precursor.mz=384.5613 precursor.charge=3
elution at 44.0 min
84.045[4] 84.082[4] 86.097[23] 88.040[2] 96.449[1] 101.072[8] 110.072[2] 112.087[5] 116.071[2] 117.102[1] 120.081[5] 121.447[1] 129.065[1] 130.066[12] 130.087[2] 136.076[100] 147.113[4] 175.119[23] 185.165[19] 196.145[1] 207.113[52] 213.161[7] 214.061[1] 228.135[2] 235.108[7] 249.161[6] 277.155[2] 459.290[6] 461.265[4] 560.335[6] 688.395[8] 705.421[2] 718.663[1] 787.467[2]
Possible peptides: {"AYLVQVFRR": 0.90}
Chemical formula: C54H86N16O12
Monoisotopic mass: 1150.6611 Da
Intensity explained: 89%
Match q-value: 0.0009
Precursor neutral mass: 1150.662 Da
Order not fixed by the main ion series: A1-Y2, L3-V4, Q5-R8
Peak annotations:
y1+ +R 175.119
y5+ 705.421
y7++ +LV 459.290
b2+ +AY 235.108
y3-NH3+ 461.265
y4-NH3+ 560.335
y5-NH3+ 688.395
y6-NH3+ 787.467
a2+ 207.113
internal LV-CO 185.165
internal LV 213.161
internal VQ 228.135
internal YL-CO 249.161
internal YL 277.155
imm. Q-NH3 84.045
imm. L/I 86.097
imm. Q 101.072
imm. R-NH3 112.087
imm. F 120.081
imm. Y 136.076

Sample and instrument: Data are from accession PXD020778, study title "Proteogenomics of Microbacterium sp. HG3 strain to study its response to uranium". The sample under study is from Microbacterium sp. The study examines the proteome of Microbacterium sp. HG3 exposed to 10 µM uranyl nitrate compared with unexposed control cultures. Samples were taken 30 min, 4 h and 24 h after exposure, and spectra were searched against a protein database derived from the strain's complete genome. Sample conditions: strain: HG3. Enzyme: trypsin. Data were collected on Q Exactive HF.